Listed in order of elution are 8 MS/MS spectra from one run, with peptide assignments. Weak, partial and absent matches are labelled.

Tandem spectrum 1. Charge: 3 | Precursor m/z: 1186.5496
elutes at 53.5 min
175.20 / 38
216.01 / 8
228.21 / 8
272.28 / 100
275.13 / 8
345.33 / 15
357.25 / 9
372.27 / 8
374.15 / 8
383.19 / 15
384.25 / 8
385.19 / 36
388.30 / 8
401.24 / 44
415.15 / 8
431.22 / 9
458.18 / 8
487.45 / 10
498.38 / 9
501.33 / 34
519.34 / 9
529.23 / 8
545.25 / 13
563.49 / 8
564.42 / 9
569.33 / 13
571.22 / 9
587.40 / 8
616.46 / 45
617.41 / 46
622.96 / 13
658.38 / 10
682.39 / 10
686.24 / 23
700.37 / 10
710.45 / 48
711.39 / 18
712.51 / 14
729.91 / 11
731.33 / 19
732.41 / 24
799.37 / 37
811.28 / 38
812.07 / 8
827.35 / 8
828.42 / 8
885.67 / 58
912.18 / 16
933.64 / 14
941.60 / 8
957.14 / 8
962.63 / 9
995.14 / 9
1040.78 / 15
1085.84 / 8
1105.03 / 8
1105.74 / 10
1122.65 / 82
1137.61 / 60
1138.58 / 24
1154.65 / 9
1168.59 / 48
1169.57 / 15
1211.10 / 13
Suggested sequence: EVRPPAGWEDPNGTNNSDSN(+0.98)GTPQAPRPVDEPR
Confidence: 0.35
Assigned peaks:
y1	175.20
y2	272.28
a3	357.25
b3	385.19
y3	401.24
y4-H2O	498.38
b10++	569.33
y13++	710.45
b15++ or y15++	811.28
y21++	1105.74
b10	1137.61
b10 13C	1138.58
y23++	1211.10

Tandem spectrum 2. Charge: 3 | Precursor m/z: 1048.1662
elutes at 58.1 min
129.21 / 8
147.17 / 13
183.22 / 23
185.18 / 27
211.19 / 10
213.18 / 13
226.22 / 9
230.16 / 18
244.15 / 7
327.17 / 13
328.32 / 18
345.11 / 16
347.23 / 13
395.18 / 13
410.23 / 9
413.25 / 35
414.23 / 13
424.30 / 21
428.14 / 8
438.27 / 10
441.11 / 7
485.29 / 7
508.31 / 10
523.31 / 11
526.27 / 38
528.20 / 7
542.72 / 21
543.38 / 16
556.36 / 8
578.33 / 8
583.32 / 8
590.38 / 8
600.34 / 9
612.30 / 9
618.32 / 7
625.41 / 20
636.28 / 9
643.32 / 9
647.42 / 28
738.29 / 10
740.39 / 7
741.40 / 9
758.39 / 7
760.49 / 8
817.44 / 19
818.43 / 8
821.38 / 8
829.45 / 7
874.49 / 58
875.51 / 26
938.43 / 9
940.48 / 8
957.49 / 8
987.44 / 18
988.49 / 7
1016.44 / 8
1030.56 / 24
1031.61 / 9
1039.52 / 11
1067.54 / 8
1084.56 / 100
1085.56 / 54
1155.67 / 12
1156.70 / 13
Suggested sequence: IVDSNNN(+0.98)AQQNNTQTQDTAPLGGLGNETVK
Confidence: 0.75
Not ruled out: IVDSN(+0.98)NNAQQNNTQTQDTAPLGGLGNETVK (0.10); IVDSNN(+0.98)NAQQNNTQTQDTAPLGGLGNETVK (0.10)
Localization is not certain.
Species: Salmonella phage
Assigned peaks for the first candidate:
y1-H2O	129.21
y1	147.17
a2	185.18
b2	213.18
b3	328.32
y3	347.23
y12++	578.33
y5	590.38
b6-H2O	625.41
b6	643.32
y6	647.42
b7-H2O	740.39
y15-H2O++ or b7-NH3	741.40
b7	758.39
y7	760.49
y8	817.44
y8 13C	818.43
b8	829.45
y9	874.49
y9 13C	875.51
b9-NH3	940.48
b9	957.49
y10	987.44
y10 13C	988.49
b10-H2O or y11-NH3	1067.54
y11	1084.56
y12	1155.67

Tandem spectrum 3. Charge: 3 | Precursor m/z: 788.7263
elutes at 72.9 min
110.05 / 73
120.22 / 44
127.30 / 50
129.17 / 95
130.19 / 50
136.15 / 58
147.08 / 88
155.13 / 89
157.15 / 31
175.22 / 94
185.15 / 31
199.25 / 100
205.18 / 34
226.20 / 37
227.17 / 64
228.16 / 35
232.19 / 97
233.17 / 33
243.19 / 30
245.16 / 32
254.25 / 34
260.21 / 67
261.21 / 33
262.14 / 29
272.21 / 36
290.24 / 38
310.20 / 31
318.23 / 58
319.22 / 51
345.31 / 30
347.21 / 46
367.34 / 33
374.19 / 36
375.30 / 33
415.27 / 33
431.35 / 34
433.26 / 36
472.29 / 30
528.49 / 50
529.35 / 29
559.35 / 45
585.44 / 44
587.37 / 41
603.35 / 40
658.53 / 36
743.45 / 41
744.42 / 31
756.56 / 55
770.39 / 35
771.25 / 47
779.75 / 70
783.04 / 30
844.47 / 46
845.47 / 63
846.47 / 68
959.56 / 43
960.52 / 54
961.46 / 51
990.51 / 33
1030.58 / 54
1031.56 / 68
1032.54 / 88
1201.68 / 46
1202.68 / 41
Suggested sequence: (+26.02)-KVLESAIANAEHNDGADIDDLK
Confidence: 0.30
Assigned peaks:
immonium H	110.05
y1	147.08
b1	155.13
a2	226.20
y2-NH3	243.19
b2	254.25
y2	260.21
b3	367.34
y5	603.35
prec-H2O+++	783.04
y8	846.47
y9	961.46

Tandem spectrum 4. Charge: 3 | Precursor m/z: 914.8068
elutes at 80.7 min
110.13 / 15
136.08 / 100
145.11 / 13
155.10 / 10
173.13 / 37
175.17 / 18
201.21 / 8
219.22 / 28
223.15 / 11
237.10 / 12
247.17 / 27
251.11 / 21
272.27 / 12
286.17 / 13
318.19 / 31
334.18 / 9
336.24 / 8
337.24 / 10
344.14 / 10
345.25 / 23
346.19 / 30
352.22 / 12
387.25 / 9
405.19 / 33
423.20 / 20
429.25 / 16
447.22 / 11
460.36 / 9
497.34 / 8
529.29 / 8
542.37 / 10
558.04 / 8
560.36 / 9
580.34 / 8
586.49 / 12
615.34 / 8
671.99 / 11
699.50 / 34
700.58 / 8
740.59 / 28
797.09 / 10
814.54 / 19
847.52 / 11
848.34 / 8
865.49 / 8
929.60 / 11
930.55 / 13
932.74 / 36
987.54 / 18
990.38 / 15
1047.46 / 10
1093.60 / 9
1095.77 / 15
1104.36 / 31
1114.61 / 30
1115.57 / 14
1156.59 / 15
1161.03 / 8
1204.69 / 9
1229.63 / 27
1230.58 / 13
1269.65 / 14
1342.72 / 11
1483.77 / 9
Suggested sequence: ATYSINNDGITLHLN(+0.98)GKDDLGLIQR
Confidence: 0.95
Bond coverage: 18 of 24
Assigned peaks:
immonium H	110.13
immonium Y	136.08
a2	145.11
b2-H2O	155.10
b2	173.13
y1	175.17
y2-NH3	286.17
b3-H2O	318.19
b3	336.24
b4-H2O	405.19
b4	423.20
y10++	558.04
y5	586.49
y11++	615.34
y12++	671.99
y6	699.50
y6 13C	700.58
y13++	740.59
y14++	797.09
y7	814.54
y15++	847.52
y8	929.60
y17++	932.74
y18++	990.38
y19++	1047.46
y20++	1104.36
y10	1114.61
y10 13C	1115.57
y21++	1161.03
y11	1229.63
y11 13C	1230.58
y12	1342.72

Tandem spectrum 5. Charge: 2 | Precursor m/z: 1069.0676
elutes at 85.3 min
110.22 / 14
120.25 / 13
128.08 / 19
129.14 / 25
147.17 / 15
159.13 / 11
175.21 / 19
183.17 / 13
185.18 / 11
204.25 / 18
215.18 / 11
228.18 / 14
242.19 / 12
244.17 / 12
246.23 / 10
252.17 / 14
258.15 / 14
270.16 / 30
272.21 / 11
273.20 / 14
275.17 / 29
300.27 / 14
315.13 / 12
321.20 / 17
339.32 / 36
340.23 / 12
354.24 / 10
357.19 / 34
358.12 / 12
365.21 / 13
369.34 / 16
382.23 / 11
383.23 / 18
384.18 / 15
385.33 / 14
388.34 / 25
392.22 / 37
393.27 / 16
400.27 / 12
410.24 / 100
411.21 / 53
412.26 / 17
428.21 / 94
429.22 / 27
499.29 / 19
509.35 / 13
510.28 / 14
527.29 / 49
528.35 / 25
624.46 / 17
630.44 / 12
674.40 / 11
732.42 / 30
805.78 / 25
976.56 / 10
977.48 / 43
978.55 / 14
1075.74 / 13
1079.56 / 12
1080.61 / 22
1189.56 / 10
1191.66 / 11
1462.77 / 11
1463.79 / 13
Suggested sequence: (+43.01)-LNSAVFPSAQGGPLMHVIAGK
Confidence: 0.65
Assigned peaks:
immonium H	110.22
immonium F	120.25
a1 or y1-H2O	129.14
y1	147.17
y2	204.25
y3-NH3	258.15
y3	275.17
y4	388.34
b5-H2O	510.28
b5	528.35
y6	624.46
y16++	805.78
y11	1079.56
y15	1462.77

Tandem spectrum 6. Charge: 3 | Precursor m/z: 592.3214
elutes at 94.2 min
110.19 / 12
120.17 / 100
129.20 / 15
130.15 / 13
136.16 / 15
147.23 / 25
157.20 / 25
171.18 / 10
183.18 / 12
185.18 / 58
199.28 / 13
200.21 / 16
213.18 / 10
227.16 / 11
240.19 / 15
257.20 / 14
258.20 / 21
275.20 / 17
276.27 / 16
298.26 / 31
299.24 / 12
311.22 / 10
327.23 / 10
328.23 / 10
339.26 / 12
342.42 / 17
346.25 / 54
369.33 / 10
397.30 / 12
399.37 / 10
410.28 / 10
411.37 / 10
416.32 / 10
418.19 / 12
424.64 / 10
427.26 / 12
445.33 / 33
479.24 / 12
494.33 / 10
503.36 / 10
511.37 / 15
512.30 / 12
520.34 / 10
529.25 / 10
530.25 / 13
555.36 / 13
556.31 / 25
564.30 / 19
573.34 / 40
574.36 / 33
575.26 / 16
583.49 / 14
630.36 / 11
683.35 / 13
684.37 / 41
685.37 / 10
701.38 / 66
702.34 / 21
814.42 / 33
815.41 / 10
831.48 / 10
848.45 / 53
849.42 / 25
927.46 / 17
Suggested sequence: IAIVNMGN(+0.98)LFQQVAQK
Confidence: 0.55
Not ruled out: IAIVN(+0.98)MGNLFQQVAQK (0.40)
Localization is not certain.
Assigned peaks for the first candidate:
immonium F	120.17
y1	147.23
a2	157.20
b2	185.18
y2-H2O	257.20
y2-NH3	258.20
y2	275.20
b3	298.26
y3	346.25
a4	369.33
b4	397.30
y4-H2O	427.26
y4	445.33
b5-NH3	494.33
b5	511.37
y5-H2O	555.36
y5-NH3	556.31
y5	573.34
y6-NH3	684.37
y6-NH3 13C	685.37
y6	701.38
y6 13C	702.34
b8	814.42
b8 13C	815.41
y15++ or y7-NH3	831.48
y7	848.45
y7 13C	849.42
b9	927.46

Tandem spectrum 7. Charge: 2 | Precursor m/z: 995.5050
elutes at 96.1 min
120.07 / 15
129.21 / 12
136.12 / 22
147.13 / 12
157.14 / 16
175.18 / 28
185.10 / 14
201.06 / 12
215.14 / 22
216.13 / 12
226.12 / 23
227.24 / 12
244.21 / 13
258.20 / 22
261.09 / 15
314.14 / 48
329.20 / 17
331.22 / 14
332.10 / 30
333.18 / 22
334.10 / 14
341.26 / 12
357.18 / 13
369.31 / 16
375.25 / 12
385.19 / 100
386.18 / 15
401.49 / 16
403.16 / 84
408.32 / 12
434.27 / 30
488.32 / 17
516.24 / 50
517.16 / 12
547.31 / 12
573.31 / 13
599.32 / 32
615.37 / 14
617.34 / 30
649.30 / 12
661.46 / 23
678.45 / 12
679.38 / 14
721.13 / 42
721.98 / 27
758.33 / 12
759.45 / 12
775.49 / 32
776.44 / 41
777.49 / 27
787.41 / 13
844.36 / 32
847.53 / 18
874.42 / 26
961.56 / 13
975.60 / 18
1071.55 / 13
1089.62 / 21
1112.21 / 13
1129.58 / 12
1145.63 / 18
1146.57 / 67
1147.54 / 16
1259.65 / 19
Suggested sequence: FN(-17.03)SAITNLGNTVNNLTSAR
Confidence: 0.70
Assigned peaks:
y1-H2O	157.14
y1	175.18
b3-H2O	314.14
b3	332.10
y3	333.18
a4	375.25
b4-H2O	385.19
b4	403.16
y4	434.27
y9++ or a5	488.32
b5	516.24
b5 13C	517.16
y5	547.31
b6-H2O	599.32
b6	617.34
y6	661.46
y7-NH3	758.33
y7	775.49
b8	844.36
y8	874.42
y9	975.60
y10-H2O	1071.55
y10	1089.62
y11-NH3	1129.58
y11	1146.57
y11 13C	1147.54
y12	1259.65

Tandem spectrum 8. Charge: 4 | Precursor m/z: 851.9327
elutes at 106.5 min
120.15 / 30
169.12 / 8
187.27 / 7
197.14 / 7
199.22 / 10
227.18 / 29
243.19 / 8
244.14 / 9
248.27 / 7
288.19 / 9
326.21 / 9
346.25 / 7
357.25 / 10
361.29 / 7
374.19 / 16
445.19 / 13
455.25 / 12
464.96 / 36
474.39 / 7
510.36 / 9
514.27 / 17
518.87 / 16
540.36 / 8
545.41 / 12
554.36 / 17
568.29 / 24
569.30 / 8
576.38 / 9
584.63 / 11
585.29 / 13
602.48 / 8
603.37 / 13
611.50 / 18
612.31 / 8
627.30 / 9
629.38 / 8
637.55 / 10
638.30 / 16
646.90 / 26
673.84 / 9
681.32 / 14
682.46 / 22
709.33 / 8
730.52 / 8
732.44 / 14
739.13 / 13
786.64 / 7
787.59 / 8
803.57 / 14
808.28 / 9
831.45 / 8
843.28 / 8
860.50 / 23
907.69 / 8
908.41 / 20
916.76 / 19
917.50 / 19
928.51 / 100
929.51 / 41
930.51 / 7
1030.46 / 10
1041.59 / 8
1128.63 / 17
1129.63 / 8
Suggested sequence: (+42.01)-HHQTYVNNANAALENLPEFASLPVEELITK
Confidence: 0.80
Assigned peaks:
immonium F	120.15
y2	248.27
y3	361.29
b3	445.19
y8++	464.96
y4	474.39
b8++	518.87
b9++	554.36
y5-H2O	585.29
y5	603.37
b10++	611.50
b11++	646.90
b12++	682.46
b5	709.33
y6	732.44
b13++	739.13
b14++	803.57
b6	808.28
y7	831.45
b15++	860.50
y8	928.51
y8 13C	929.51
b18++	1030.46
y9	1041.59
y10	1128.63
y10 13C	1129.63

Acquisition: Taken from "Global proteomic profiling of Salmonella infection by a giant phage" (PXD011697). The analysed material came from Salmonella phage SPN3US. Experimental condition: material: cells; medium: M9CA medium with glucose. The proteins were cleaved with trypsin. Instrument | Orbitrap Fusion Lumos. The fragment scans are low resolution (about ±0.5 m/z).